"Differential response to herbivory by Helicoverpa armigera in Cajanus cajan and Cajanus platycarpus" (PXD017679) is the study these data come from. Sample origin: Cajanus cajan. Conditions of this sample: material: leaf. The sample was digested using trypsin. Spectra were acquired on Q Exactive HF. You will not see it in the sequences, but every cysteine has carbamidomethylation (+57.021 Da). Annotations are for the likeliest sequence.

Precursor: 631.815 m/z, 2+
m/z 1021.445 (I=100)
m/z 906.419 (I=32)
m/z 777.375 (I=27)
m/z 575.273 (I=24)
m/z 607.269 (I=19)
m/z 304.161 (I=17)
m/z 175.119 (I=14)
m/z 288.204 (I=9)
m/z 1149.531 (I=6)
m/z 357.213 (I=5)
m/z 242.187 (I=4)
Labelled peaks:
175.119  y1
242.187  b2
304.161  y2
357.213  b3
575.273  y10++
607.269  y5
777.375  y7
906.419  y8
1021.445  y9
1149.531  y10
Peptide: IKDEGLSSEER (almost certain, 99%)
Molecular formula: C51H87N15O22
Calculated mass: 1261.6150 Da
Explained intensity: 97%
Bond coverage: 7 of 10